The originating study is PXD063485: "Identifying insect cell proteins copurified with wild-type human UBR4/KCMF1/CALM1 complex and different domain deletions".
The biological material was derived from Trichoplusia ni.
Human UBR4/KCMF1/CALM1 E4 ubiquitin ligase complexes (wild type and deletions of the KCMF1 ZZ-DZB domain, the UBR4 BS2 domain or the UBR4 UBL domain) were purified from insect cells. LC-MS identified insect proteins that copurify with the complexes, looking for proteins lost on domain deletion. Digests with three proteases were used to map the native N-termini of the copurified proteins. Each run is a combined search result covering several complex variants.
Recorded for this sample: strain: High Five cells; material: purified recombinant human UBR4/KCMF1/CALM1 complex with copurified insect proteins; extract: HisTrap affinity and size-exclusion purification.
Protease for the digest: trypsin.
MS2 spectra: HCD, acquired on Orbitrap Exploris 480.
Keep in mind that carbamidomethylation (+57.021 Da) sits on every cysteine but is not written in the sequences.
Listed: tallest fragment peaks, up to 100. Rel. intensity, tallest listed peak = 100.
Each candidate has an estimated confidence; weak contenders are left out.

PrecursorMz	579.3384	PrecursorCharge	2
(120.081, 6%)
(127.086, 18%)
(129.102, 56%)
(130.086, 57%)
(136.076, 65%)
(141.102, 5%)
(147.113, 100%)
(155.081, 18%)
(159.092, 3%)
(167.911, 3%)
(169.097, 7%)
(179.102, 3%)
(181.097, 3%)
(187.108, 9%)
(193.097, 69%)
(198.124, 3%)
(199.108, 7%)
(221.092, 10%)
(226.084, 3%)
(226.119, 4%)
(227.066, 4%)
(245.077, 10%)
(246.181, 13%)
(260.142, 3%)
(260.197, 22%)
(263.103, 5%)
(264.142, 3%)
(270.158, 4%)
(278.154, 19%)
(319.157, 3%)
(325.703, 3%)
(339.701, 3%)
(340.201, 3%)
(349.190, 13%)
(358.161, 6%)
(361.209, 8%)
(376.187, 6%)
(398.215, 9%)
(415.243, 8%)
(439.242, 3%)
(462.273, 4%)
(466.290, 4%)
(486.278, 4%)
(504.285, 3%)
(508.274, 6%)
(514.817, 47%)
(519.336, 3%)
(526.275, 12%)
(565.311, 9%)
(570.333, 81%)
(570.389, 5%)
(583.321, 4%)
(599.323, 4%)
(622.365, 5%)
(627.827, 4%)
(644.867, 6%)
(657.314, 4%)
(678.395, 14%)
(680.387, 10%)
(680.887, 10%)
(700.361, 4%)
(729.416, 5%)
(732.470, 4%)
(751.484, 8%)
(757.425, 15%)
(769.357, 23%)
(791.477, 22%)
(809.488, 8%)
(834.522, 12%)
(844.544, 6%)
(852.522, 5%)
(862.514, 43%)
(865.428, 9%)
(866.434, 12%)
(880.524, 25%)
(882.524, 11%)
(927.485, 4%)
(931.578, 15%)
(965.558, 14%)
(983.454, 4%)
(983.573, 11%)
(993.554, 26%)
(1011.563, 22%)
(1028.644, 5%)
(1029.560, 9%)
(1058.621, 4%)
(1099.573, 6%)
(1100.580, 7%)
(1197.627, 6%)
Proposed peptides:
  EPSLRILAMK: 0.99
Mods: none
Monoisotopic mass: 1156.6638 Da
Precursor error: -1.4 ppm
Explained intensity: 51%
Backbone bonds with an ion: 8 of 9
Neutral mass: 1156.662 Da
Termini: one end was not made by the enzyme
Order taken from the database: L4-R5
Labelled peaks: 129.10: y1-18, 130.09: y1-17, 147.11: y1, 199.11: a2, 260.14: y2-18, 278.15: y2, 339.70: b6-18^2, 349.19: y3, 462.27: y4, 466.29: y8^2, 514.82: y9^2, 565.31: b5-18, 570.33: precursor-18^2, 583.32: b5, 678.40: b6-18, 791.48: b7-18, 809.49: b7, 844.54: y7, 862.51: b8-18, 880.52: b8, 931.58: y8, 983.57: a9, 993.55: b9-18, 1011.56: b9